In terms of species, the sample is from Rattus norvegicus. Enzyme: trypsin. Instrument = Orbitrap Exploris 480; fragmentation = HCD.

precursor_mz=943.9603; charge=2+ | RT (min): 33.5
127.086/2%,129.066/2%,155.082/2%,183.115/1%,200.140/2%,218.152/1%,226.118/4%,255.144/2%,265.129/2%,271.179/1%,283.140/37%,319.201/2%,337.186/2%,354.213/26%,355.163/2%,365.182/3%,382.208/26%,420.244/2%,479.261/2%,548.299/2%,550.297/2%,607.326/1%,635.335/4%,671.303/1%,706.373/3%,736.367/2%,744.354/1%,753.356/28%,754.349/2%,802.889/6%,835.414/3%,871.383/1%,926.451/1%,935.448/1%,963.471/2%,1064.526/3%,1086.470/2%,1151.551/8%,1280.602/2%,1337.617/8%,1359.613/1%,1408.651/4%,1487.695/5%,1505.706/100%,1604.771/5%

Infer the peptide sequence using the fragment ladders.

For precursor m/z 943.9603 and charge 2+: neutral mass 1885.906 Da.

Series: y; read from: C-terminus; start: water plus a proton (19.018):
y2 218.152: +199.134 = maybe A + K; order not shown
y3 319.201: +101.049 = T
y4 420.244: +101.043 = T
y 548.299: +128.055 = maybe Q, or A + G; order not shown
y 635.335: +87.036 = S
y 706.373: +71.038 = A
y 835.414: +129.041 = E
y 963.471: +128.057 = Q
y 1064.526: +101.055 = T
y 1151.551: +87.025 = S
y 1280.602: +129.051 = E
y 1337.617: +57.015 = G
y 1408.651: +71.034 = A
y 1505.706: +97.055 = P
y 1604.771: +99.065 = V
The whole peptide (MH+) lies 282.14 above the last y ion, matching a gap of unknown composition

The b series goes from the N-terminus, and its starting value is a proton (1.007):
b2 155.082: +154.075 = maybe G + P; order not shown
b3 283.140: +128.058 = Q
b4 382.208: +99.068 = V
b5 479.261: +97.053 = P
b6 550.297: +71.036 = A
b7 607.326: +57.029 = G
b8 736.367: +129.041 = E

These singly charged ions give only part of the sequence: (154.075 Da)QVPAGESTQEAS(128.055 Da)TT(199.134 Da).

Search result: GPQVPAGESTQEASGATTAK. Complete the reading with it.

154.075: GP, 154.074 by calculation
128.055: GA, 128.059 by calculation
199.134: AK, 199.132 by calculation
Whole peptide: calculated 1885.902 Da, measured 1885.906.

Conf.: confident, 99%
Ions assigned:
127.086  a(2)
129.066  internal AG
155.082  b(2)
200.140  y(2)-H2O
218.152  y(2)
226.118  internal PQ
255.144  a(3)
265.129  b(3)-H2O
283.140  b(3)
319.201  y(3)
354.213  a(4)
355.163  internal PAGE
365.182  b(4)-NH3
382.208  b(4)
420.244  y(4)
479.261  b(5)
548.299  y(6)
550.297  b(6)
607.326  b(7)
635.335  y(7)
706.373  y(8)
736.367  b(8)
744.354  y(16)-H2O^2
753.356  y(16)^2
802.889  y(17)^2
835.414  y(9)
935.448  parent-NH3^2
963.471  y(10)
1064.526  y(11)
1151.551  y(12)
1280.602  y(13)
1337.617  y(14)
1408.651  y(15)
1487.695  y(16)-H2O
1505.706  y(16)
1604.771  y(17)